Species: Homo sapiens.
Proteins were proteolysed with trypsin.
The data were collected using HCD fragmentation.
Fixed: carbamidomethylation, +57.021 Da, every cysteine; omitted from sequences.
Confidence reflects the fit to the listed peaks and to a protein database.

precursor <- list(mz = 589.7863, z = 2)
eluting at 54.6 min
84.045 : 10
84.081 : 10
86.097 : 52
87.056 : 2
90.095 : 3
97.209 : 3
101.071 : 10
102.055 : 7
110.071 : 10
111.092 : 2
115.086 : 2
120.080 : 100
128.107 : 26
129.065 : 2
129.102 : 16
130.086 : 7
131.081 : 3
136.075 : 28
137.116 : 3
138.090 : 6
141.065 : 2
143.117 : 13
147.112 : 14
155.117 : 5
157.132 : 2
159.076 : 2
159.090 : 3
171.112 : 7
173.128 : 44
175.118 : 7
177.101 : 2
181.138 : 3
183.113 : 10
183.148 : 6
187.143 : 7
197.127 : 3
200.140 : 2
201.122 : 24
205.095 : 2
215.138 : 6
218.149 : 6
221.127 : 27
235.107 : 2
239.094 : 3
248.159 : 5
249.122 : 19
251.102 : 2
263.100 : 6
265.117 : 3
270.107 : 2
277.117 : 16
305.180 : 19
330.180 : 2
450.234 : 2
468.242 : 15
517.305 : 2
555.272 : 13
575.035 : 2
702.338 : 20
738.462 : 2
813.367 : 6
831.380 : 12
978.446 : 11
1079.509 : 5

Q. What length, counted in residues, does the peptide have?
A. Its length is 10 residues.

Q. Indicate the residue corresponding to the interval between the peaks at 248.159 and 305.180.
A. The gap amounts to 57.021; the matching residue is glycine (G) at residue mass 57.021.

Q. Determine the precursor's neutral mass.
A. Computed: 1177.558 Da. Method: (m/z − 1.00728) × 2.

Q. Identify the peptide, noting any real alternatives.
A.
1. VTFQ[+0.9840]FSYGTK: 99%

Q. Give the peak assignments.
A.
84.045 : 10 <?>
84.081 : 10 <Imm-K-NH3>
86.097 : 52 <?>
87.056 : 2 <?>
90.095 : 3 <?>
97.209 : 3 <?>
101.071 : 10 <?>
102.055 : 7 <?>
110.071 : 10 <?>
111.092 : 2 <?>
115.086 : 2 <?>
120.080 : 100 <Imm-F>
128.107 : 26 <?>
129.065 : 2 <?>
129.102 : 16 <y1-H2O+>
130.086 : 7 <y1-NH3+>
131.081 : 3 <GT-CO internal>
136.075 : 28 <Imm-Y>
137.116 : 3 <?>
138.090 : 6 <?>
141.065 : 2 <GT-H2O internal>
143.117 : 13 <?>
147.112 : 14 <y1+>
155.117 : 5 <?>
157.132 : 2 <?>
159.076 : 2 <GT internal>
159.090 : 3 <?>
171.112 : 7 <?>
173.128 : 44 <a2+>
175.118 : 7 <?>
177.101 : 2 <?>
181.138 : 3 <?>
183.113 : 10 <b2-H2O+>
183.148 : 6 <?>
187.143 : 7 <?>
197.127 : 3 <?>
200.140 : 2 <?>
201.122 : 24 <b2+>
205.095 : 2 <?>
215.138 : 6 <?>
218.149 : 6 <?>
221.127 : 27 <TF-CO internal>
235.107 : 2 <FS internal>
239.094 : 3 <?>
248.159 : 5 <y2+>
249.122 : 19 <TF internal>
251.102 : 2 <SY internal>
263.100 : 6 <?>
265.117 : 3 <?>
270.107 : 2 <?>
277.117 : 16 <FQ[+0.9840] internal>
305.180 : 19 <y3+>
330.180 : 2 <b3-H2O+>
450.234 : 2 <y4-H2O+>
468.242 : 15 <y4+>
517.305 : 2 <?>
555.272 : 13 <y5+>
575.035 : 2 <?>
702.338 : 20 <y6+>
738.462 : 2 <?>
813.367 : 6 <y7-H2O+>
831.380 : 12 <y7+>
978.446 : 11 <y8+>
1079.509 : 5 <y9+>

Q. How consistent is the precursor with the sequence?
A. The calculated value is m/z 589.7900, and the resulting error is -6.4 ppm.

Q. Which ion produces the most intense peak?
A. It is Imm-F at m/z 120.080: the immonium ion of phenylalanine.

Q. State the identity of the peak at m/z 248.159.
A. Identity of m/z 248.159: y2+ - the last 2 residues (TK), charge 1+.